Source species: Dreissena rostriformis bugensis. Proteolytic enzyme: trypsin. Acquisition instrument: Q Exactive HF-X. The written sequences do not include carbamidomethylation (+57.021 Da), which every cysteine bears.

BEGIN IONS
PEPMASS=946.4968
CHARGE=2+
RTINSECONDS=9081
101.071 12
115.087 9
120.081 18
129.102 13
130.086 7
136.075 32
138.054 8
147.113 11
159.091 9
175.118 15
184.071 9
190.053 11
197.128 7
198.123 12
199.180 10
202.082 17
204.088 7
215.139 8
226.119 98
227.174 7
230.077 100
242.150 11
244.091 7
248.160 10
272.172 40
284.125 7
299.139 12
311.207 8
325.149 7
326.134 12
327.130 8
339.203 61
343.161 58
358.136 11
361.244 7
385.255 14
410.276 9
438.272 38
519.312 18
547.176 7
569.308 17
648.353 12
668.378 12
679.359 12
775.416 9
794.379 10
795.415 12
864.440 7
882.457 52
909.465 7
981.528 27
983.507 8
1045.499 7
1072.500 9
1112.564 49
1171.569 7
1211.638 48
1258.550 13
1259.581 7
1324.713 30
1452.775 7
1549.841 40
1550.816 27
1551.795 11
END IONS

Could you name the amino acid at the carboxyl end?
K, that is, lysine.

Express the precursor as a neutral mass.
1890.979 Da, where the mass equals 2 times (m/z − 1.00728).

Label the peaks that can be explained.
y1 147.113 | y2 248.160 | y3 361.244 | y5 519.312 | y6 648.353 | y7 795.415 | y8 882.457 | y9 981.528 | y10 1112.564 | y11 1211.638 | y12 1324.713 | y13 1452.775 | y14 1549.841 | y14++ 775.416 | b2 230.077 | b3 343.161 | y1-H2O 129.102 | y1-NH3 130.086 | y8-H2O 864.440 | b3-H2O 325.149 | b3-NH3 326.134 | a2 202.082 | internal TI-H2O 197.128 | internal PQ-CO 198.123 | internal TI 215.139 | internal PQ 226.119 | internal QI 242.150 | internal IPQ 339.203 | internal PQIV 438.272 | internal PQIVM 569.308 | internal PQIVMV 668.378 | imm. Q 101.071 | imm. F 120.081

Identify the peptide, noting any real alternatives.
  NDIPQIVMVSFEGTITK 99%

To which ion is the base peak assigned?
Peak at m/z 230.077, assigned b2: the first 2 residues (ND), charge 1+.